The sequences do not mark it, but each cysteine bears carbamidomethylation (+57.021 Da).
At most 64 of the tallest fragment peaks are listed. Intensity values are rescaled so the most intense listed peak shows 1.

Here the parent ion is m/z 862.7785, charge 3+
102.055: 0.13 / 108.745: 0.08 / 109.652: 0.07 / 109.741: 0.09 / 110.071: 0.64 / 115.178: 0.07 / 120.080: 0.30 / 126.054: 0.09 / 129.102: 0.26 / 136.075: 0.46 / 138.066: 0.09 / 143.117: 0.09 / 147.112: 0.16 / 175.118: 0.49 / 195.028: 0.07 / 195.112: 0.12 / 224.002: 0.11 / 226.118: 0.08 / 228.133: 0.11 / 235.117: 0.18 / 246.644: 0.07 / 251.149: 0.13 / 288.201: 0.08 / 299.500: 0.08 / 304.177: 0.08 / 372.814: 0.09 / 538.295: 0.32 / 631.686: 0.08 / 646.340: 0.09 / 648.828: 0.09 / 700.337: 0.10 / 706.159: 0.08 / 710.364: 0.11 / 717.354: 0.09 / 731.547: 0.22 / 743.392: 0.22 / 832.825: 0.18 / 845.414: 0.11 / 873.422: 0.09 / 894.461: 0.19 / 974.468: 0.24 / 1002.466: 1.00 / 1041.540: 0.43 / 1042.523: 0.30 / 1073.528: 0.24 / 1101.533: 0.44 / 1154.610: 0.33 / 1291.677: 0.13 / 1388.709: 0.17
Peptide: YRGVSFYEVPPHLFAVADTVYR 99%
Calculated mass: 2585.3067 Da
Precursor mass error: +2.7 ppm
Backbone bonds with an ion: 10 of 21
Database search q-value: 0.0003
Residues the ladder does not order: Y1-F6, A15-D18, T19-Y21
Annotated peaks: imm. E at 102.055; imm. H at 110.071; imm. F at 120.080; imm. Y at 136.075; y1+ at 175.118; int. PP at 195.112; int. PH at 235.117; int. HL at 251.149; y4+ at 538.295; y11++ at 646.340; b6+ at 710.364; y13++ at 743.392; b7+ at 873.422; y8+ at 894.461; a8+ at 974.468; b8+ at 1002.466; y9+ at 1041.540; b9+ at 1101.533; y10+ at 1154.610; y11+ at 1291.677

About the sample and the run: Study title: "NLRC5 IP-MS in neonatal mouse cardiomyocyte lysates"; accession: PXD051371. Biological source: Mus musculus. The protease used was trypsin. Fragmentation by HCD; spectra measured on Q Exactive HF.